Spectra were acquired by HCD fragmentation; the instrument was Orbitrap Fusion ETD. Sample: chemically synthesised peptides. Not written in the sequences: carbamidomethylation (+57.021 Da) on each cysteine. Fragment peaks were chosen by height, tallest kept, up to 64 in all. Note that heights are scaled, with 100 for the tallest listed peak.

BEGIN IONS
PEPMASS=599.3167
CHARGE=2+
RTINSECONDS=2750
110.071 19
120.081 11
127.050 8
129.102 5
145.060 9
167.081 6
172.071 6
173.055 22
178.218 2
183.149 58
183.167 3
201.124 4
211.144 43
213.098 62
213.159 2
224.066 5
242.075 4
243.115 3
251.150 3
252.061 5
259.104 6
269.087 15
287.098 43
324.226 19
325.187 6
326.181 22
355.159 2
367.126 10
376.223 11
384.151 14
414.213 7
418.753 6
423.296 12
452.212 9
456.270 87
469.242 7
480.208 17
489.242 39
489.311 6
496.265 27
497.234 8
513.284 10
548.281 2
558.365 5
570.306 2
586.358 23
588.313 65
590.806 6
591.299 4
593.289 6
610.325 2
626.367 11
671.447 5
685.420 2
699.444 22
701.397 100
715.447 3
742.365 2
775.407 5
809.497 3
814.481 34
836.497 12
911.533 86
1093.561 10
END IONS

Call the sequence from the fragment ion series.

Charge 2+ and m/z 599.3167 put the neutral mass of the precursor at 1196.619 Da.

The y ladder begins at 19.018 (water plus a proton) and is read from the C-terminus:
y2 213.098: +194.080 = possibly G + H (order not shown)
y3 326.181: +113.083 = L/I
y4 489.242: +163.061 = Y
y5 588.313: +99.071 = V
y6 701.397: +113.084 = L/I
y7 814.481: +113.084 = L/I
y8 911.533: +97.052 = P
Delta mass, final y ion to intact peptide (MH+): 286.09 = unidentified residues

b series, reading in from the N-terminus, initial value a proton (1.007):
b2 173.055: +172.048 = possibly D + G (order not shown)
b3 287.098: +114.043 = N
b4 384.151: +97.053 = P
b5 497.234: +113.083 = L/I

From these steps alone: <172.048>NPLLVYL<194.080>. Mass does not tell L from I, so L stands for either.

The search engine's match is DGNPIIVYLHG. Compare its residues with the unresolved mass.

The gap of 172.048 is DG, calculated 172.048.
The gap of 194.080 is HG, calculated 194.080.
Whole peptide: calculated 1196.619 Da, measured 1196.619.

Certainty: 0.99
Ion assignments:
213.098 → y(2)+
326.181 → y(3)+
489.242 → y(4)+
588.313 → y(5)+
701.397 → y(6)+
814.481 → y(7)+
911.533 → y(8)+
456.270 → y(8)++
173.055 → b(2)+
287.098 → b(3)+
384.151 → b(4)+
497.234 → b(5)+
269.087 → b(3)-H2O+
367.126 → b(4)-NH3+
480.208 → b(5)-NH3+
593.289 → b(6)-NH3+
145.060 → a(2)+
259.104 → a(3)+
469.242 → a(5)+
590.806 → precursor-NH3++
172.071 → int(GN)
183.149 → int(PI-CO)
211.144 → int(PI)
213.159 → int(IV)
251.150 → int(LH)
324.226 → int(PII)
325.187 → int(NPI)
376.223 → int(IVY)
414.213 → int(YLH)
423.296 → int(PIIV)
489.311 → int(IIVY)
513.284 → int(VYLH)
586.358 → int(PIIVY)
699.444 → int(PIIVYL)
110.071 → imm(H)
591.299 → precursor-NH3++ 13C